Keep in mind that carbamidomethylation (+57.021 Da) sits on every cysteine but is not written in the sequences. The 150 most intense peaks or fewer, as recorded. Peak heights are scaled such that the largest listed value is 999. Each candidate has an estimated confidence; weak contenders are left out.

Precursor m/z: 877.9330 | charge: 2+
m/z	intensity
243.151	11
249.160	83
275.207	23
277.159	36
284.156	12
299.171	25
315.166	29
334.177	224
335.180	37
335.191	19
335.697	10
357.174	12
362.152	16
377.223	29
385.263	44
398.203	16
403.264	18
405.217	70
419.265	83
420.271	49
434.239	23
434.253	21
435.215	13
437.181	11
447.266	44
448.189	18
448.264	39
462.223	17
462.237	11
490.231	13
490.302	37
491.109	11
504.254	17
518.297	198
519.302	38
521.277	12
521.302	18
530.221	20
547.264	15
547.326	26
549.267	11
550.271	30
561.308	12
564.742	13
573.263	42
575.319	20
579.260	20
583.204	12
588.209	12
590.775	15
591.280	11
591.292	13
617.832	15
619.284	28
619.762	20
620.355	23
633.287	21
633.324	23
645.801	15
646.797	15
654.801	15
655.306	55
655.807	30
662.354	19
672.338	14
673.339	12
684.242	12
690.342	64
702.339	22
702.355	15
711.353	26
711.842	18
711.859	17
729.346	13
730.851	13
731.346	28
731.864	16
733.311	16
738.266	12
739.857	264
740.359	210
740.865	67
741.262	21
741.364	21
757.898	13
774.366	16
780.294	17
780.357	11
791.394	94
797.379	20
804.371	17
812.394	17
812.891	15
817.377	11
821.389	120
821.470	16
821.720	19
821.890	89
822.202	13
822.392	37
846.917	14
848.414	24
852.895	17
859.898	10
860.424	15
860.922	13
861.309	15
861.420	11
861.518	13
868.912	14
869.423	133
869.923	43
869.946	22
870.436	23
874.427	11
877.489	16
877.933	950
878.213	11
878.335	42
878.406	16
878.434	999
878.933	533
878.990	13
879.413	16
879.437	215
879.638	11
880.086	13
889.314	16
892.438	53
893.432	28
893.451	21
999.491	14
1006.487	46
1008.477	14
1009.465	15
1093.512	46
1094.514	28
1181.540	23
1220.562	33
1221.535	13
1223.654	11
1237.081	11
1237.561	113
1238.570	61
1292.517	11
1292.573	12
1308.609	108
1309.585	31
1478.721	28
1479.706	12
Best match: LYGLAGSSNTTGDDQKK - 0.99
Elemental formula: C73H119N21O29; Monoisotopic mass: 1753.8483 Da; Mass error: +1.8 ppm; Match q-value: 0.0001; Neutral mass: 1753.851 Da; Order not shown by the fragments: none
Peak annotations:
275.207 → y2 +KK
403.264 → y3 +Q
633.324 → y5 +DD
690.342 → y6 +G
791.394 → y7 +T
892.438 → y8 +T
1006.487 → y9 +N
1093.512 → y10 +S
547.264 → y10^2
590.775 → y11^2 +S
619.284 → y12^2 +G
1308.609 → y13 +A
654.801 → y13^2
711.353 → y14^2 +L
1478.721 → y15 +G
739.857 → y15^2
821.389 → y16^2 +Y
277.159 → b2 +LY
334.177 → b3 +G
447.266 → b4 +L
518.297 → b5 +A
575.319 → b6 +G
662.354 → b7 +S
1237.561 → b13
672.338 → y6-H2O
774.366 → y7-NH3
874.427 → y8-H2O
645.801 → y13-H2O^2
702.339 → y14-H2O^2
730.851 → y15-H2O^2
731.346 → y15-NH3^2
812.394 → y16-H2O^2
1220.562 → b13-NH3
249.160 → a2
419.265 → a4
490.302 → a5
547.326 → a6
868.912 → precursor-H2O^2
869.423 → precursor-NH3^2
877.933 → precursor^2
299.171 → internal GLAG
405.217 → internal YGLA
335.180 → b3 isotope
420.271 → a4 isotope
519.302 → b5 isotope
591.280 → y11^2 isotope
673.339 → y6-H2O isotope
711.859 → y14^2 isotope
740.359 → y15^2 isotope
740.865 → y15^2 2nd isotope
741.364 → y15^2 3rd isotope
812.891 → y16-H2O^2 isotope
821.890 → y16^2 isotope
822.392 → y16^2 2nd isotope
869.923 → precursor-NH3^2 isotope
1094.514 → y10 isotope
1238.570 → b13 isotope

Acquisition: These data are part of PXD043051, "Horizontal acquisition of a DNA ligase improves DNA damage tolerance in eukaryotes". Material from Adineta vaga was analysed. Sample details: material: whole animal soluble protein extract. The peptides result from digestion with trypsin. Measured on timsTOF Pro.